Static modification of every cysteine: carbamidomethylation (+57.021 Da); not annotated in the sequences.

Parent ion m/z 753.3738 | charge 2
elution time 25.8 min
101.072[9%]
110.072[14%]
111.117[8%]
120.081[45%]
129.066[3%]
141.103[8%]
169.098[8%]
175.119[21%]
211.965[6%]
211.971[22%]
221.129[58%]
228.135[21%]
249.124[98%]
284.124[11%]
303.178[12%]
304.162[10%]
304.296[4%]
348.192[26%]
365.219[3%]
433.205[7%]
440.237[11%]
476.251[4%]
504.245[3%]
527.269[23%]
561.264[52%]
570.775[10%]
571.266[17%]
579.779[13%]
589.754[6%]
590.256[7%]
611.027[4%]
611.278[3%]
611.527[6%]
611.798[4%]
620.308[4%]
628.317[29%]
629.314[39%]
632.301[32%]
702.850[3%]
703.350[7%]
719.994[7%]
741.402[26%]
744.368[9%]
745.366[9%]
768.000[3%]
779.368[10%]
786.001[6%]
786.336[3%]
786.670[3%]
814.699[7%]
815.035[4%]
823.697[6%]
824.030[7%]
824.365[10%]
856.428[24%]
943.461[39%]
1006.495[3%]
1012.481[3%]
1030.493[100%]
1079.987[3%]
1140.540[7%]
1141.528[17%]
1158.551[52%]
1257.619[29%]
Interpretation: TFVQSSDLTSHQR
ID confidence: near certain, 99%
Alternative assignments: none close
PTMs: none
Formula: C63H100N20O23
Theoretical neutral mass: 1504.7270 Da
Mass error: +4.0 ppm
Explained intensity: 75%
Backbone bonds with an ion: 12 of 12
Organism: Homo sapiens
Residues whose order the peaks leave open: none
Fragment matches:
101.07: imm(Q)
110.07: imm(H)
120.08: imm(F)
175.12: y1
221.13: a2
228.14: int(VQ)
249.12: b2
303.18: y2
348.19: b3
440.24: y3
476.25: b4
527.27: y4
570.78: y10-H2O(2+)
571.27: y10-NH3(2+)
579.78: y10(2+)
620.31: y11-H2O(2+)
628.32: y5
629.31: y11(2+)
632.30: b6-H2O
702.85: y12(2+)
741.40: y6
744.37: p-H2O(2+)
856.43: y7
943.46: y8
1012.48: y9-H2O
1030.49: y9
1140.54: y10-H2O
1141.53: y10-NH3
1158.55: y10
1257.62: y11

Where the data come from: The sample was obtained from Homo sapiens. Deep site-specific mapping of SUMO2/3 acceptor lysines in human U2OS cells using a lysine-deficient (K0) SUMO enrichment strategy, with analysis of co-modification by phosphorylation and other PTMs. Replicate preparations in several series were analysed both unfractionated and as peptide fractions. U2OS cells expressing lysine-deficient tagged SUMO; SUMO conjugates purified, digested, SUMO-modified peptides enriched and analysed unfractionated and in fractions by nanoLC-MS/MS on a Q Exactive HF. Sample details: strain: U2OS; material: cells; method: Q Exactive HF; fraction: F3. Protein digestion was performed with trypsin. Fragmentation technique: HCD.